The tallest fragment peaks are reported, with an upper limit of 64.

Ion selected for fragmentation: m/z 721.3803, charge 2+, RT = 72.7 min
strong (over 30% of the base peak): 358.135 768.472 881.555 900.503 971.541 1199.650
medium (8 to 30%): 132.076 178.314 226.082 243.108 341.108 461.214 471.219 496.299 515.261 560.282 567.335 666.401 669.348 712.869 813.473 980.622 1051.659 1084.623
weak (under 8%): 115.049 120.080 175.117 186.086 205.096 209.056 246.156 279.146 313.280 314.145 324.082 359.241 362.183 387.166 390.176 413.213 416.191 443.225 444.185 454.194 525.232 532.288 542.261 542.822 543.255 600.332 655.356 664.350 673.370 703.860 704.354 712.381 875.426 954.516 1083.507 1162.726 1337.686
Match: NQDIASFVAHLAR [near certain]
Mods: none
Calculated monoisotopic mass: 1440.7474 Da
Precursor mass error: -0.9 ppm
Intensity explained: 58%
Backbone bonds with an ion: 12 of 12
Neutral mass: 1440.746 Da
Interpreted peaks:
971.54,y9
1199.65,y11
900.50,y8
358.14,b3
243.11,b2
1084.62,y10
567.34,y5
813.47,y7
712.87,p-NH3^2+
226.08,b2-NH3
471.22,b4
496.30,y4
666.40,y6
341.11,b3-NH3
175.12,y1
664.35,y12^2+
359.24,y3
600.33,y11^2+
542.26,b5
246.16,y2
454.19,b4-NH3
655.36,y12-H2O^2+
712.38,p-H2O^2+
120.08,imm F
542.82,y10^2+
1083.51,b10
443.23,a4
875.43,b8
525.23,b5-NH3
954.52,y9-NH3
Apparently also in the isolation window: FGGQAVIPGNILVR (2+), giving b2 205.10, b4 390.18, b5 461.21, b6 560.28, b7 673.37, y7 768.47, y8 881.56, y9 980.62, y10 1051.66

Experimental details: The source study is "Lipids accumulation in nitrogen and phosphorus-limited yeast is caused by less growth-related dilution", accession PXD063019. Species in the dataset: Yarrowia lipolytica and Rhodotorula toruloides. Experimental condition: strain: IFO0880; material: cells; method: label-free data-dependent acquisition, Orbitrap Fusion Lumos. Proteolytic enzyme: trypsin. Fragmentation method: HCD.